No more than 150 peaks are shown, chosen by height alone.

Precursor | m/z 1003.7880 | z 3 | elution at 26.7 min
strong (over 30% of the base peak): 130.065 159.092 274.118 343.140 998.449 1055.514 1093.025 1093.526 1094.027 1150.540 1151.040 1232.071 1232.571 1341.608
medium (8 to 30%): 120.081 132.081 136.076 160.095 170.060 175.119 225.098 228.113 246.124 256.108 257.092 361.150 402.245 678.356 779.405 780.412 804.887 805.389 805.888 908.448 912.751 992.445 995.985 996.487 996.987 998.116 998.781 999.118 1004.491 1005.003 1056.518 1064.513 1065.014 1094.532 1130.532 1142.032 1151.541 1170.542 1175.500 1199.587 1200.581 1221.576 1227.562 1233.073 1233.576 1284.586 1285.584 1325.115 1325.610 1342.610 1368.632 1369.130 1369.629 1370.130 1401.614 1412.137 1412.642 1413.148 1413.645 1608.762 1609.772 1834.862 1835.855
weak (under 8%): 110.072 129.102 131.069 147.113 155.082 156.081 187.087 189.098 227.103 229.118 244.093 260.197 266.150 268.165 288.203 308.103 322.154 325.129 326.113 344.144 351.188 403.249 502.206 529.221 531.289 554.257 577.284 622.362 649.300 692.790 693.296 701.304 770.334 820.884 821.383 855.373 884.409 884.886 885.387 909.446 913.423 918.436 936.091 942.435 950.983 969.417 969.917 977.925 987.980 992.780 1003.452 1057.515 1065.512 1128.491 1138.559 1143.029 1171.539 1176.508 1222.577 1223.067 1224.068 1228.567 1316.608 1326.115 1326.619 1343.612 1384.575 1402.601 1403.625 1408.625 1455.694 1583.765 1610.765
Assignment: WSSWYN(deam)GHRPEPGLGGGDFETFENLR
Estimated confidence: 99%
Modified residues: deamidation on N6 | Theoretical neutral mass: 3008.3478 Da | Error: -1.9 ppm | Matched intensity: 81% | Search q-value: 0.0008 | Protein: Mucin-5B (MUC5B, Q9HC84) | Residues: 1340-1365 | Precursor neutral mass: 3008.342 Da
Ion assignments: immonium H (110.072); immonium F (120.081); immonium Y (136.076); int PG (155.082); immonium W (159.092); immonium W M+1 (160.095); y1 (175.119); int PE (227.103); int EN (244.093); a2 (246.124); b2-H2O (256.108); y4²⁺ (266.150); int PGL (268.165); b2 (274.118); y2 (288.203); b3-H2O (343.140); b3-H2O M+1 (344.144); int GHR (351.188); b3 (361.150); y3 (402.245); y3 M+1 (403.249); b4-H2O (529.221); y4 (531.289); y5 (678.356); b11-NH3²⁺ (692.790); b11-NH3²⁺ M+1 (693.296); b11²⁺ (701.304); y6 (779.405); y6 M+1 (780.412); y15²⁺ (804.887); y15²⁺ M+1 (805.389); y15²⁺ M+2 (805.888); y7 (908.448); y7 M+1 (909.446); y24³⁺ (912.751); b18-NH3²⁺ (969.417); b18-NH3²⁺ M+1 (969.917); b18²⁺ (977.925); y18²⁺ (995.985); y18²⁺ M+1 (996.487); y18²⁺ M+2 (996.987); precursor-NH3³⁺ (998.116); precursor-NH3³⁺ M+1 (998.449); precursor-NH3³⁺ M+2 (998.781); precursor-NH3³⁺ M+3 (999.118); y8 (1055.514); y8 M+1 (1056.518); y8 M+2 (1057.515); y19²⁺ (1064.513); y19²⁺ M+1 (1065.014); y19²⁺ M+2 (1065.512); y20²⁺ (1093.025); y20²⁺ M+1 (1093.526); y20²⁺ M+2 (1094.027); y20²⁺ M+3 (1094.532); y21-NH3²⁺ (1142.032); y21²⁺ (1150.540); y21²⁺ M+1 (1151.040); y21²⁺ M+2 (1151.541); y9 (1170.542); y9 M+1 (1171.539); b9 (1175.500); b9 M+1 (1176.508); y10 (1227.562); y10 M+1 (1228.567); y22²⁺ (1232.071); y22²⁺ M+1 (1232.571); y22²⁺ M+2 (1233.073); y22²⁺ M+3 (1233.576); y11 (1284.586); y11 M+1 (1285.584); y23-NH3²⁺ (1316.608); y23²⁺ (1325.115); y23²⁺ M+1 (1325.610); y23²⁺ M+2 (1326.115); y23²⁺ M+3 (1326.619); y12 (1341.608); y12 M+1 (1342.610); y12 M+2 (1343.612); y24²⁺ (1368.632); y24²⁺ M+1 (1369.130); y24²⁺ M+2 (1369.629); y24²⁺ M+3 (1370.130); b11-NH3 (1384.575); y25-NH3²⁺ (1403.625); y25²⁺ (1412.137); y25²⁺ M+1 (1412.642); y25²⁺ M+2 (1413.148); y25²⁺ M+3 (1413.645); y15 (1608.762); y15 M+1 (1609.772); y15 M+2 (1610.765); y17 (1834.862); y17 M+1 (1835.855)

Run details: Sample species: Homo sapiens. Sample details: material: sputum. Proteins were subjected to digestion with trypsin. The instrument in this experiment was Q Exactive HF.